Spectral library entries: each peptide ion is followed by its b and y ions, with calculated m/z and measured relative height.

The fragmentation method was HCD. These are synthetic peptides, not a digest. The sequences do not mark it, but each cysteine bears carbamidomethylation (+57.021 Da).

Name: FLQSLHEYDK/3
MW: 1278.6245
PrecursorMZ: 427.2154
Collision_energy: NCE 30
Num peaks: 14
147.11 91 y1
261.16 27 b2
262.14 55 y2
346.16 64 y5++
402.70 12 y6++
425.20 58 y3
446.21 45 y7++
510.24 27 y8++
554.25 76 y4
566.79 36 y9++
691.30 88 y5
804.39 33 y6
891.42 100 y7
1019.48 9 y8

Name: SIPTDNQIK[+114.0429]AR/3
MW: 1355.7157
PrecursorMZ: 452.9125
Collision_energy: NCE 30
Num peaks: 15
175.12 14 y1
201.12 26 b2
244.65 3 y3++
246.16 26 y2
301.19 2 y4++
422.24 3 y6++
479.76 2 y7++
488.29 75 y3
530.28 8 y8++
578.81 100 y9++
601.38 34 y4
729.44 13 y5
843.48 16 y6
958.51 33 y7
1059.55 27 y8

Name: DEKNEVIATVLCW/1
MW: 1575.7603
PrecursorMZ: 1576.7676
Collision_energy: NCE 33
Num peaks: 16
245.08 6 b2
365.13 40 y2
373.17 20 b3
478.21 13 y3
487.21 35 b4
616.26 98 b5
678.33 6 y5
715.33 100 b6
749.37 5 y6
828.41 100 b7
862.45 7 y7
899.45 66 b8
1000.49 48 b9
1099.56 41 b10
1212.65 25 b11
1372.68 11 b12

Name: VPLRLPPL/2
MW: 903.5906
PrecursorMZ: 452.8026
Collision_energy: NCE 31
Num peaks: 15
197.13 6 b2
229.15 27 y2
233.66 1 b4++
290.20 9 b5++
326.21 33 y3
338.73 17 b6++
387.26 2 b7++
403.27 100 y7++
439.29 2 y4
466.31 16 b4
579.40 30 b5
595.39 16 y5
676.45 2 b6
708.48 50 y6
805.53 69 y7

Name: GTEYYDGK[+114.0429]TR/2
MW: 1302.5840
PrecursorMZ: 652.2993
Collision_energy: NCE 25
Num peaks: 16
159.08 9 b2
175.12 11 y1
276.17 15 y2
288.12 30 b3
451.18 15 b4
508.74 15 y7++
518.30 6 y3
573.26 21 y8++
575.33 32 y4
614.25 9 b5
690.35 69 y5
729.27 7 b6
853.42 100 y6
1016.48 64 y7
1028.43 7 b8
1145.52 18 y8

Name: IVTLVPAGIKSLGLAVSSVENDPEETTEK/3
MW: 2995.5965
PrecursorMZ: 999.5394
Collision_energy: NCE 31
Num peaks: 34
147.11 4 y1
213.16 33 b2
276.16 4 y2
314.21 72 b3
377.20 13 y3
417.20 1 y7++
427.29 59 b4
478.25 22 y4
526.36 22 b5
607.29 11 y5
717.46 1 b15++
736.34 2 y6
751.47 1 b8
810.51 1 b17++
833.39 100 y7
948.42 14 y8
1062.46 21 y9
1067.03 2 y20++
1123.57 2 y21++
1187.60 1 y23++
1191.50 30 y10
1236.13 24 y24++
1249.79 1 b13
1285.66 2 y25++
1290.57 11 y11
1377.60 12 y12
1392.73 2 y27++
1433.91 2 b15
1464.63 19 y13
1532.98 1 b16
1563.70 6 y14
1634.74 3 y15
1804.84 4 y17
1917.93 1 y18

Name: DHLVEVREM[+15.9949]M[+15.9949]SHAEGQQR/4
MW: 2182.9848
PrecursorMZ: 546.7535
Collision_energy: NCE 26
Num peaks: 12
253.09 59 b2
366.18 18 b3
488.26 12 y4
499.56 12 b12+++
523.24 6 b13+++
530.91 59 y13+++
573.92 12 y14+++
594.29 12 b5
606.95 53 y15+++
617.30 18 y5
644.64 100 y16+++
688.34 12 y6

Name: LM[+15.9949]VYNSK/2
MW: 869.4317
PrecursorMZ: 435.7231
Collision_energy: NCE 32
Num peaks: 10
147.11 20 y1
234.14 37 y2
261.13 32 b2
348.19 50 y3
360.20 8 b3
379.18 5 y6++
511.25 67 y4
610.32 100 y5
637.30 2 b5
757.35 40 y6

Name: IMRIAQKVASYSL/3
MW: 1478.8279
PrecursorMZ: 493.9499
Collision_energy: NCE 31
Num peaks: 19
132.10 100 y1
201.12 15 b3++
219.13 67 y2
245.13 4 b2
357.21 2 b6++
401.23 15 b3
421.26 4 b7++
470.79 9 b8++
506.31 9 b9++
514.32 12 b4
549.83 12 b10++
585.35 19 b5
631.36 13 b11++
674.87 14 b12++
683.88 9 y12++
713.41 43 b6
841.51 10 b7
940.58 4 b8
1011.61 2 b9

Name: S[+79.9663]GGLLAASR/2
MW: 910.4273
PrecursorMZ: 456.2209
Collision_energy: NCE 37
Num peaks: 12
175.12 25 y1
225.03 26 b2
259.16 1 y5++
262.15 9 y2
282.05 33 b3
333.19 25 y3
395.13 1 b4
404.23 91 y4
517.31 100 y5
630.39 73 y6
687.41 7 y7
744.44 6 y8